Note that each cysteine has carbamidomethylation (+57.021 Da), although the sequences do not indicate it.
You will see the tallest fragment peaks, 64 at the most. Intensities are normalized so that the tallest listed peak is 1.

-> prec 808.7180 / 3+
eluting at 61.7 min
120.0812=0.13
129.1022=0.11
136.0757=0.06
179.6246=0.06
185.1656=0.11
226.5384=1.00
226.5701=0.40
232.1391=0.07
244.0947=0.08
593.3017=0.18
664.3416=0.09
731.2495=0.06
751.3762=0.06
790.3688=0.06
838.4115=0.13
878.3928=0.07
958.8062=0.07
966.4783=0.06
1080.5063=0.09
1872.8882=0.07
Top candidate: IAIDNHPYICFGGQSSAPYSAR
Certainty: 0.90
Not ruled out: -
Formula: C107H158N30O33S; Calculated mass: 2423.1328 Da; Precursor error: -0.3 ppm; Bonds covered: 6 of 21; Measured neutral mass: 2423.132 Da
Peak identities: 593.3017 [y5], 751.3762 [y7], 838.4115 [y8], 966.4783 [y9], 1080.5063 [y11], 664.3416 [b6], 120.0812 [immonium F], 136.0757 [immonium Y]

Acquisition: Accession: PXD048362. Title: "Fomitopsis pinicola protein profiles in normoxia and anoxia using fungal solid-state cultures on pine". Sample source (organism): Fomitopsis pinicola. Digestion enzyme: trypsin. The instrument was Orbitrap Exploris 480.